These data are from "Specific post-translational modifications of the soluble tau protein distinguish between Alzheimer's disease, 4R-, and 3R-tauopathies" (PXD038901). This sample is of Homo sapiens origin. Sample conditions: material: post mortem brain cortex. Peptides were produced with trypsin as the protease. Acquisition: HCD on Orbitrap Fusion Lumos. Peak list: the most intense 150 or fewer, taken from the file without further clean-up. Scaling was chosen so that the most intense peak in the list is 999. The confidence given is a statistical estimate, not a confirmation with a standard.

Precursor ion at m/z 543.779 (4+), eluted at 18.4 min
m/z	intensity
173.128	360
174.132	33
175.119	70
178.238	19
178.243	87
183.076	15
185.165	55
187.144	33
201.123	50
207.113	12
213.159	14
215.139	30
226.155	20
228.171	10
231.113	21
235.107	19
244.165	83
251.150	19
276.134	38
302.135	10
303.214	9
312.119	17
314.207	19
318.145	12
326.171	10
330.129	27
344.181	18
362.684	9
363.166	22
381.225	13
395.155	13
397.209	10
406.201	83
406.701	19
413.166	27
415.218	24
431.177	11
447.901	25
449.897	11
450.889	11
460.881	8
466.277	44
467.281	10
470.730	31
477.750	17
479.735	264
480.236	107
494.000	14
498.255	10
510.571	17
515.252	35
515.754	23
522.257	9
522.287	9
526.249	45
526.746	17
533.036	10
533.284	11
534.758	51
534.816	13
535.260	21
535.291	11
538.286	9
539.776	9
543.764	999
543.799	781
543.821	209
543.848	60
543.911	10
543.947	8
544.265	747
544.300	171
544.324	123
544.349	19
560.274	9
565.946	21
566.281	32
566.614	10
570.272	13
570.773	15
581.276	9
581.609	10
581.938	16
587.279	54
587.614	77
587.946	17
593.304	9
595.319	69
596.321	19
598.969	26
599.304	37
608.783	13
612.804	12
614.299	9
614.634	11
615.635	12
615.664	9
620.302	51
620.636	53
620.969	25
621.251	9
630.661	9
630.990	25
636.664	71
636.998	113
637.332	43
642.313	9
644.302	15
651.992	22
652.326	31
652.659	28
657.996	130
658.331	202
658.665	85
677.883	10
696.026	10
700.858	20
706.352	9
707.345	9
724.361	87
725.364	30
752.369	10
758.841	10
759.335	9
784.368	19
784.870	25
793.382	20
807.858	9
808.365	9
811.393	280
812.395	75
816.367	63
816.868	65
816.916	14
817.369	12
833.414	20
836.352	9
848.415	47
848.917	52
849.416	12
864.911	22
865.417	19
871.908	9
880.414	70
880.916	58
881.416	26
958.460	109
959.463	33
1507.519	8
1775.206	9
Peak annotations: 173.13 [a2], 174.13 [a2 M+1], 201.12 [b2], 226.16 [y2-H2O], 244.17 [y2], 314.21 [b3], 381.23 [y3], 587.28 [y14^3], 587.61 [y14^3 M+1], 587.95 [y14^3 M+2], 608.78 [y9^2], 620.30 [y15^3], 620.64 [y15^3 M+1], 620.97 [y15^3 M+2], 644.30 [y10^2], 658.00 [y16^3], 658.33 [y16^3 M+1], 658.67 [y16^3 M+2], 784.37 [y13-CH4SO^2], 784.87 [y13-CH4SO^2 M+1], 807.86 [y13-NH3^2], 808.37 [y13-NH3^2 M+1], 816.37 [y13^2], 816.87 [y13^2 M+1], 817.37 [y13^2 M+2], 848.42 [y14-CH4SO^2], 848.92 [y14-CH4SO^2 M+1], 849.42 [y14-CH4SO^2 M+2], 871.91 [y14-NH3^2], 880.41 [y14^2], 880.92 [y14^2 M+1], 881.42 [y14^2 M+2]
Top hit: SILVKDTQAM[Oxidation]KEM[Oxidation]HFHPK
Certainty: 99%
Modifications: oxidation on M10 and oxidation on M13
Explained intensity: 22%
Another precursor seems to contribute: GAFSEEYKR, 2+, precursor 543.76. Ions: 175.12 [y1], 276.13 [b3], 303.21 [y2], 363.17 [b4], 466.28 [y3], 595.32 [y4], 621.25 [b6], 724.36 [y5], 811.39 [y6], 958.46 [y7]